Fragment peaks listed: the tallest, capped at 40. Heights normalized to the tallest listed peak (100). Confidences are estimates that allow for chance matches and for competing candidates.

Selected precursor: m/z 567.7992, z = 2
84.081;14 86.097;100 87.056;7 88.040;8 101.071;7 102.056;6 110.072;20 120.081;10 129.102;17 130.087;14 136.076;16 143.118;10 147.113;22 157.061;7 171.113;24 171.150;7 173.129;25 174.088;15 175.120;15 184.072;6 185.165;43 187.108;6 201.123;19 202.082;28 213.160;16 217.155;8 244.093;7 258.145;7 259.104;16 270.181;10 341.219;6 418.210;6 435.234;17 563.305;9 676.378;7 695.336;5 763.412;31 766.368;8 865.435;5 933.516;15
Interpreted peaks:
86.097 → imm. L/I
87.056 → a1
101.071 → imm. Q
136.076 → imm. Y
143.118 → int GL-CO
171.113 → int GL
173.129 → int LS-CO
174.088 → a2
175.120 → y1
184.072 → b2-H2O
201.123 → int LS
202.082 → b2
258.145 → int SGL
259.104 → b3
418.210 → y3-NH3
435.234 → y3
676.378 → y5
763.412 → y6
933.516 → y8
Candidates: {"NSGLSIQPYR": 0.99}
PTMs: none; Molecular formula: C49H79N15O16; Error: +0.8 ppm; Matched intensity: 60%; Bond coverage: 6 of 9; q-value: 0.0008; Protein match: Aspartate aminotransferase (got-2.1, O01804); Precursor neutral mass: 1133.584 Da; Order taken from the database: N1-S2, I6-Q7, P8-Y9

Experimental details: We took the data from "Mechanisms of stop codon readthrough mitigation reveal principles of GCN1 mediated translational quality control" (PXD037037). The study covers Caenorhabditis elegans and Homo sapiens. The study examines how metazoan cells clear proteins made by stop codon readthrough into the 3′UTR, involving the BAG6 chaperone complex and the ribosome collision sensor GCN1. Proteomics covers affinity pull-downs (GFP-Trap interactome and mRNA pull-down of a YFP reporter) from C. elegans and samples from human HEK293 cells. Enzyme: trypsin. Fragmentation was carried out by HCD, with Q Exactive HF as the instrument.